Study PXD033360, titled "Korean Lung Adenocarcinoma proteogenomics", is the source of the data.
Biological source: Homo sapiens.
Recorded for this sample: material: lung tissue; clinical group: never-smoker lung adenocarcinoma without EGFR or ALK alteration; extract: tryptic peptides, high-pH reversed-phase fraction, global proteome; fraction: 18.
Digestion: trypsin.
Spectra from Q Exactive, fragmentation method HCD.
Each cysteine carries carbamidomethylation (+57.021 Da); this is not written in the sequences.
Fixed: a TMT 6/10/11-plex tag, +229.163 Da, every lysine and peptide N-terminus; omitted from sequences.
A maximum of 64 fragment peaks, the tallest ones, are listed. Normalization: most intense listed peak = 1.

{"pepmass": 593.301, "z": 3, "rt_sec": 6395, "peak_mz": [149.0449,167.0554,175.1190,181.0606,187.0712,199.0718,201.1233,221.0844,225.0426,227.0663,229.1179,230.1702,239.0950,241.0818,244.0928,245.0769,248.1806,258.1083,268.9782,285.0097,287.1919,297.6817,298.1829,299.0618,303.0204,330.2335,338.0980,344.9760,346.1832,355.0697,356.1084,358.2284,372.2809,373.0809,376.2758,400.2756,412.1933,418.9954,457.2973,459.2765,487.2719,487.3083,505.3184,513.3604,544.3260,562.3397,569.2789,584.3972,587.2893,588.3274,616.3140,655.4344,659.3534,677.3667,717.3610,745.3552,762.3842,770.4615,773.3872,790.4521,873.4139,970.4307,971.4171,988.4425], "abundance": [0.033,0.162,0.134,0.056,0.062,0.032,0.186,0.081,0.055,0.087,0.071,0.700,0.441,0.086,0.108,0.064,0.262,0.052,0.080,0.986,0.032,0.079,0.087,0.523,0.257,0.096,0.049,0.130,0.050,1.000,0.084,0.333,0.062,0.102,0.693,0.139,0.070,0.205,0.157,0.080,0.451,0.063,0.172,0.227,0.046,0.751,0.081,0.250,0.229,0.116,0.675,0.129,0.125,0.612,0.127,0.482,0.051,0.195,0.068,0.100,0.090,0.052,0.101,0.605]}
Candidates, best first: {"QEEEQDLDGEK": 0.99}
Chemical formula: C68[13C]8H122N16[15N]2O30
Calculated monoisotopic mass: 1776.8783 Da
Share of listed intensity explained: 50%
Source protein: Matrix-remodeling-associated protein 7 (MXRA7, P84157)
Location: 114-124
Taxon: Homo sapiens
Order taken from the database: none
Fragment annotation: 562.3397 y3, 230.1702 whole tag, 376.2758 y1, 616.3140 b3, 677.3667 y4, 988.4425 b6, 745.3552 b4, 487.2719 b2, 358.2284 b1, 201.1233 internal-DL-28, 505.3184 y2, 717.3610 a4, 659.3534 y4-18, 244.0928 internal-QD, 971.4171 b6-17, 790.4521 y5, 330.2335 a1, 873.4139 b5, 459.2765 a2, 229.1179 internal-DL, 487.3083 y2-18, 187.0712 internal-GE, 258.1083 internal-EQ, 970.4307 b6-18, 544.3260 y3-18